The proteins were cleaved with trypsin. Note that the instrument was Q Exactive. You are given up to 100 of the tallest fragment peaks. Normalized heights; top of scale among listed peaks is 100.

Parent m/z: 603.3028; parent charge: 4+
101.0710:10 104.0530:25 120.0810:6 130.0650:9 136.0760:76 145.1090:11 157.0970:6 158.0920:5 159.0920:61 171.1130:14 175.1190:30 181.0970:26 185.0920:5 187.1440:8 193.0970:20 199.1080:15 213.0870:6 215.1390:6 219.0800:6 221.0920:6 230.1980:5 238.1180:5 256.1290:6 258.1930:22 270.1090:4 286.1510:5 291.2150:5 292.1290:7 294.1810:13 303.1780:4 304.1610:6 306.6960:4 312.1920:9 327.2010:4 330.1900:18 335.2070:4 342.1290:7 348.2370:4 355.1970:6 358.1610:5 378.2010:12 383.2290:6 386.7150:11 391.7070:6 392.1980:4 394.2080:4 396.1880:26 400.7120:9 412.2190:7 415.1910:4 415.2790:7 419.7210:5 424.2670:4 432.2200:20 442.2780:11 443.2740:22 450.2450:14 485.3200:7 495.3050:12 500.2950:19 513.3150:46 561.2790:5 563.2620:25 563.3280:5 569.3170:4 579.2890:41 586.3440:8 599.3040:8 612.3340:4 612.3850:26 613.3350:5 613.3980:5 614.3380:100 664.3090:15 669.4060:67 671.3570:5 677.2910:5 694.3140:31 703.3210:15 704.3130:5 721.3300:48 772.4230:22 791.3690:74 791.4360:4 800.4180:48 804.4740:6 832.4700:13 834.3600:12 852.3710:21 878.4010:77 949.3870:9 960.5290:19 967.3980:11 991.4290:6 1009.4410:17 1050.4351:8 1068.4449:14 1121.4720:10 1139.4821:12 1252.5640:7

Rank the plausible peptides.
1. [+144.1021]-IPSAVGYQPTLATDMGTMQER: 99%

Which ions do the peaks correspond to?
136.08 imm. Y | 669.41 b6 | 721.33 y6 | 513.32 b4 | 175.12 y1 | 612.39 b5 | 104.05 imm. M | 563.26 y4 | 258.19 b1 | 852.37 y7 | 432.22 y3 | 960.53 b8 | 664.31 y5 | 703.32 y6-H2O | 1068.44 y9 | 294.18 internal-PTL-H2O | 832.47 b7 | 495.31 b4-H2O | 834.36 y7-H2O | 1139.48 y10 | 145.11 intact tag | 442.28 b3 | 967.40 y8 | 101.07 imm. Q | 1121.47 y10-H2O | 312.19 internal-PTL | 949.39 y8-H2O | 1050.44 y9-H2O | 599.30 internal-PTLATD | 412.22 internal-PSAVG | 485.32 a4 | 1252.56 y11 | 804.47 a7 | 304.16 y2 | 383.23 internal-PTLA | 355.20 internal-PSAV | 256.13 internal-PSA | 238.12 internal-PSA-H2O | 230.20 a1 | 158.09 y1-NH3 | 286.15 y2-H2O | 415.19 y3-NH3 | 424.27 b3-H2O